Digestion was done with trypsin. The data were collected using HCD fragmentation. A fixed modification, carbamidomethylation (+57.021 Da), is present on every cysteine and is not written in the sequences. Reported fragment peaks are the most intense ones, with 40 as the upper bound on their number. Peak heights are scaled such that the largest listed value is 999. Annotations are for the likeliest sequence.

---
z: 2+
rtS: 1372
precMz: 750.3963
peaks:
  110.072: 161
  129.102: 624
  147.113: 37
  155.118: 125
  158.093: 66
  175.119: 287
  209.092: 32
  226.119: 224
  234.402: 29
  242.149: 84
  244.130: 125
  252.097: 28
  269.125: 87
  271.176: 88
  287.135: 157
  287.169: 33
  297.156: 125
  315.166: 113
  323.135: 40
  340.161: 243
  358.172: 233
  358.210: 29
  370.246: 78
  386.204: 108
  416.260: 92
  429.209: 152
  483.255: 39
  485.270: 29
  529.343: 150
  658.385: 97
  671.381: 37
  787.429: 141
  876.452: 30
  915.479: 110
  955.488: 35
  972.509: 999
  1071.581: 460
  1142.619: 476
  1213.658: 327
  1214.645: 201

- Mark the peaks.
  175.12 -> y1 +R | 416.26 -> y3 +QL | 529.34 -> y4 +I | 658.39 -> y5 +E | 787.43 -> y6 +E | 915.48 -> y7 +Q | 972.51 -> y8 +G | 1071.58 -> y9 +V | 1142.62 -> y10 +A | 1213.66 -> y11 +A | 671.38 -> y12(2+) +K | 287.14 -> b2 +(carb)-DK | 358.17 -> b3 +A | 429.21 -> b4 +A | 158.09 -> y1-NH3 | 271.18 -> y2-NH3 | 955.49 -> y8-NH3 | 269.13 -> b2-H2O | 340.16 -> b3-H2O | 242.15 -> IQ internal | 370.25 -> KAAV internal

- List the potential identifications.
  (carb)-DKAAVGQEEIQLR
Match probability: 0.99
Competing matches: n/a

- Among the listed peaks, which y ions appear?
  y1, y3, y4, y5, y6, y7, y8, y9, y10, y11 and y12.

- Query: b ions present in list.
  b2, b3 and b4.

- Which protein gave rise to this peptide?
  Spectrin alpha chain, erythrocytic 1 (SPTA1, P02549), residues 1781 to 1793.